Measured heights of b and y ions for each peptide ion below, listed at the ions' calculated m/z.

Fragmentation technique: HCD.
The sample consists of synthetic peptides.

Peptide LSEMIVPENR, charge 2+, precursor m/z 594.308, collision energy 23
201.123 80 b2
289.162 30 y2
330.166 150 b3
461.206 230 b4
494.250 80 y8++
515.257 999 y4
574.291 220 b5
614.326 669 y5
673.359 190 b6
727.410 350 y6
858.450 200 y7
987.493 100 y8
1074.525 70 y9

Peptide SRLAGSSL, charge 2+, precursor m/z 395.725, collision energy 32
132.102 999 y1
214.634 10 b4++
219.134 509 y2
243.145 20 b5++
244.140 180 b2
306.166 50 y3
330.177 10 b7++
357.224 120 b3
428.262 260 b4
485.283 599 b5
547.309 20 y6
572.315 709 b6
659.347 849 b7

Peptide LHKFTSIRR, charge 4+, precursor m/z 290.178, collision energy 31
127.087 30 b3+++
166.114 10 y2++
175.119 889 y1
176.109 60 b4+++
222.656 90 y3++
251.150 210 b2
266.172 380 y4++
316.696 599 y5++
331.220 40 y2
348.874 599 y8+++
390.230 979 y6++
444.304 30 y3
454.277 999 y7++
531.336 90 y4
627.361 20 b5
632.384 130 y5
779.452 80 y6

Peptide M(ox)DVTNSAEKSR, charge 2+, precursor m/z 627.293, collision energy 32
175.119 140 y1
262.151 70 y2
263.070 460 b2
362.138 420 b3
390.246 150 y3
396.204 40 y7++
446.728 110 y8++
463.186 70 b4
496.262 220 y9++
519.289 70 y4
590.326 190 y5
664.261 40 b6
677.358 250 y6
791.401 380 y7
892.448 999 y8
991.517 220 y9
1106.544 110 y10